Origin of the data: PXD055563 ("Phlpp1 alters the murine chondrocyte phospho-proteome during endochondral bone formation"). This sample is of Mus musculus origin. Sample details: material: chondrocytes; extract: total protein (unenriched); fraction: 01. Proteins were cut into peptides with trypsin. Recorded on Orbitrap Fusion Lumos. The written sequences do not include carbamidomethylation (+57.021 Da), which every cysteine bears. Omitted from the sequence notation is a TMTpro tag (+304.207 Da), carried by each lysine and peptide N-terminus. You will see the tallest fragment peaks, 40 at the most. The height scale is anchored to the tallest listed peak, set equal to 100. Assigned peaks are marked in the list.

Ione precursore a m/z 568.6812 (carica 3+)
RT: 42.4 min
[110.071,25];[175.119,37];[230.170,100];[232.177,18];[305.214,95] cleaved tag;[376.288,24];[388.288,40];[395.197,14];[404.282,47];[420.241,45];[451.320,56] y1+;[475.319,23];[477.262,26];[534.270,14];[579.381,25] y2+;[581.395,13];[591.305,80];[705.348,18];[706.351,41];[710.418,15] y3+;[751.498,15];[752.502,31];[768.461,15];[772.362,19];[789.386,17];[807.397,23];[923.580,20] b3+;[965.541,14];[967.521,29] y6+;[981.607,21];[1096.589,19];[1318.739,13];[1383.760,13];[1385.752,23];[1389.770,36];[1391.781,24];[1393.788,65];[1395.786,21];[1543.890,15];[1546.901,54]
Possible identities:
* KGEAMQK, probability 90%
Mods: only the fixed ones
Error: -0.2 ppm
Intensity explained: 19%
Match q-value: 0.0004
Protein: Structural maintenance of chromosomes flexible hinge domain-containing protein 1 (Smchd1, Q6P5D8)
Taxon: Mus musculus
Order taken from the database: G2-E3